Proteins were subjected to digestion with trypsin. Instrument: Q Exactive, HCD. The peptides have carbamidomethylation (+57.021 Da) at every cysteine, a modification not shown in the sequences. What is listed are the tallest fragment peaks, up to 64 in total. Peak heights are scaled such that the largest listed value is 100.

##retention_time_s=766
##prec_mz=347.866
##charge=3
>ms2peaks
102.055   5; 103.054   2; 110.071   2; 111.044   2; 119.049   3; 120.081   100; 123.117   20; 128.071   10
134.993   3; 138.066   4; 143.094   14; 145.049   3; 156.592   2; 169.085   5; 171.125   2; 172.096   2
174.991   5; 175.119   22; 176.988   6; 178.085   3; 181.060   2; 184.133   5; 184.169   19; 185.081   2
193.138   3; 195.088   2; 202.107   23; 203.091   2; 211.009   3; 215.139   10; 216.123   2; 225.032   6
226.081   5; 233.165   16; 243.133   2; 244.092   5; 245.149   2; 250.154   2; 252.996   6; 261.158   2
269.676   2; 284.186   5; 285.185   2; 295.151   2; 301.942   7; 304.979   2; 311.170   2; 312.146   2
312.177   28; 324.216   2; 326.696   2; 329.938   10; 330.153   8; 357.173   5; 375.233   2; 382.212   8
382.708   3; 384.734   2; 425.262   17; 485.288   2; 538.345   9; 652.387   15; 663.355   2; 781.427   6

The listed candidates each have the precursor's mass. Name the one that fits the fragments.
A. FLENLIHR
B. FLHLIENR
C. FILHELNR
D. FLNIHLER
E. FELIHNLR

A
Totals of matched b and y ions: 10 for A, 3 for B, 3 for C, 3 for D and 3 for E.

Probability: 0.99
Ion assignments:
ion	m/z
E immonium	102.055
H immonium	110.071
F immonium	120.081
y(2)^2+	156.592
y(1)	175.119
int. LE-CO	215.139
int. EN-H2O	226.081
a(2)	233.165
int. LE	243.133
int. EN	244.092
b(2)	261.158
y(4)^2+	269.676
y(2)-NH3	295.151
y(2)	312.177
y(5)^2+	326.696
int. LEN	357.173
y(6)-H2O^2+	382.212
y(6)-NH3^2+	382.708
y(3)	425.262
y(4)	538.345
y(5)	652.387
y(6)	781.427